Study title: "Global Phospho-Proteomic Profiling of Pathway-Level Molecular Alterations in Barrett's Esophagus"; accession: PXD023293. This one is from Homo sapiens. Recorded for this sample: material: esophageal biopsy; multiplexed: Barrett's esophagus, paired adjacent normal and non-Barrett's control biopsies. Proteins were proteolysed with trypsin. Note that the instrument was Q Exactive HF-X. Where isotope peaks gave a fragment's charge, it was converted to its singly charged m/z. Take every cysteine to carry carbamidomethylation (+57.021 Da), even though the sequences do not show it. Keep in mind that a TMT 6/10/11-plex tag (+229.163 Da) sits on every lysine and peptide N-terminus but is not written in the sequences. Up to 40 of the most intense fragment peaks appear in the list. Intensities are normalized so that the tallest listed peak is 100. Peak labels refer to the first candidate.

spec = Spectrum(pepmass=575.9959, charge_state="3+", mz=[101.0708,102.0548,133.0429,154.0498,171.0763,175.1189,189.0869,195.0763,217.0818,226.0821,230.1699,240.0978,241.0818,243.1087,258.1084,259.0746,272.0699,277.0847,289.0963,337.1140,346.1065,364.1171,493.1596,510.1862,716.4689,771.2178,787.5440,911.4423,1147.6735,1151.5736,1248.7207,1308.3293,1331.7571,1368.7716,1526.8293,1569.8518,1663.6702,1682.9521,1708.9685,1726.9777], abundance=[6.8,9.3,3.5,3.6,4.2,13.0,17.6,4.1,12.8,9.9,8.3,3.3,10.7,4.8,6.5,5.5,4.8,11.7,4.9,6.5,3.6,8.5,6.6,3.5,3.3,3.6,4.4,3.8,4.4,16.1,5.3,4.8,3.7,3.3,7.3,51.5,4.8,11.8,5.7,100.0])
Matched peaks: 175.1189 (y1); 911.4423 (y9); 716.4689 (b2); 1147.6735 (b7); 1248.7207 (b8); 1331.7571 (b9-H2O); 787.5440 (a3); 102.0548 (imm(E)); 230.1699 (intact tag)
Candidate peptides: {"EKVTSGSTTTTR": 0.90}
Calculated mass: 1724.9674 Da; Mass error: -0.9 ppm; Protein: Fibrinogen alpha chain (FGA, P02671); Measured neutral mass: 1724.966 Da; Stretches of unproven order: E1-K2, T4-S7